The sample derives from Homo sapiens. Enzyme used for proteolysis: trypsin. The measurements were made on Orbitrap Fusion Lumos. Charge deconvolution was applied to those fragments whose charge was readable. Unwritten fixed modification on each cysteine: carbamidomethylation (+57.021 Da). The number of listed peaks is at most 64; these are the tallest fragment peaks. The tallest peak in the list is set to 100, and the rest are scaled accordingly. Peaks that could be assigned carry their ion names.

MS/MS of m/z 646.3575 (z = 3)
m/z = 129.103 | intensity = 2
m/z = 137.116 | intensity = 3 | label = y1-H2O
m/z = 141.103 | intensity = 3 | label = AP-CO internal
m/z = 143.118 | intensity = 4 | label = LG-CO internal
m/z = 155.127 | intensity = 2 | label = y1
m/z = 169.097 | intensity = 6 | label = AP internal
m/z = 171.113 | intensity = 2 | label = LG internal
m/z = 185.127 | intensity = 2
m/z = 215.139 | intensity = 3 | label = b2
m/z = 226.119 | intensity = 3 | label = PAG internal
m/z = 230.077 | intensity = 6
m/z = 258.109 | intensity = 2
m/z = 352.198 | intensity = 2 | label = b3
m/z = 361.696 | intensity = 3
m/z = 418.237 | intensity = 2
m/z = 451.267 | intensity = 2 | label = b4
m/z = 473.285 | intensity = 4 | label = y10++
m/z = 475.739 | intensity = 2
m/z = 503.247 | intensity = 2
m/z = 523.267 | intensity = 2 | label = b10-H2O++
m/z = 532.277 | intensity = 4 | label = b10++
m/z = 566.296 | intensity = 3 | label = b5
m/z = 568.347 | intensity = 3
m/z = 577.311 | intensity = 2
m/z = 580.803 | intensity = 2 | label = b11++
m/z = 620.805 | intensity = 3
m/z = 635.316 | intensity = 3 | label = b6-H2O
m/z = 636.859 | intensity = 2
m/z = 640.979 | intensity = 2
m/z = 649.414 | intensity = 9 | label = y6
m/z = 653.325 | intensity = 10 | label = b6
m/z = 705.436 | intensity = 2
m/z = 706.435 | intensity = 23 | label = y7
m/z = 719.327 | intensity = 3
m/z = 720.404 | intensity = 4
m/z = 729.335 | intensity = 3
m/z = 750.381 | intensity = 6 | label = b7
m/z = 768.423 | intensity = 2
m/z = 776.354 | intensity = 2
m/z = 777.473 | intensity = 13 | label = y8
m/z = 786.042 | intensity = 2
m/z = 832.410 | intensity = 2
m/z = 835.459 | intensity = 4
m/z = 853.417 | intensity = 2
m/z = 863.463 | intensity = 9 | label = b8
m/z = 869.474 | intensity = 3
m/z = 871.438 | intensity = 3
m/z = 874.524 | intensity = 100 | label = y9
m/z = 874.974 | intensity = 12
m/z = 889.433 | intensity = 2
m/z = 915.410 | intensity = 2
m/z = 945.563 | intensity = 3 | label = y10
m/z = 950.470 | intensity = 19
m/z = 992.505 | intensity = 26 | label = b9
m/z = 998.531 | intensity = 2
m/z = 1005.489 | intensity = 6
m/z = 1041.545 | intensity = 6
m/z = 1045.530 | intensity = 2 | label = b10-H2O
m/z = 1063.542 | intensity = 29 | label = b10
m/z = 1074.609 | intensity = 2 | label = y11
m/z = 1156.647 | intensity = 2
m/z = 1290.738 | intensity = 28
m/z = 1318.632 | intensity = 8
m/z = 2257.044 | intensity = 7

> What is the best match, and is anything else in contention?
LTHVDSPLEAPAGPLGQVK[Label:13C(6)15N(2)], probability 99%

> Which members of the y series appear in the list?
y1, y6, y7, y8, y9, y10 and y11.

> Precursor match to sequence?
Calculation gives m/z 646.3576, hence an error of -0.1 ppm.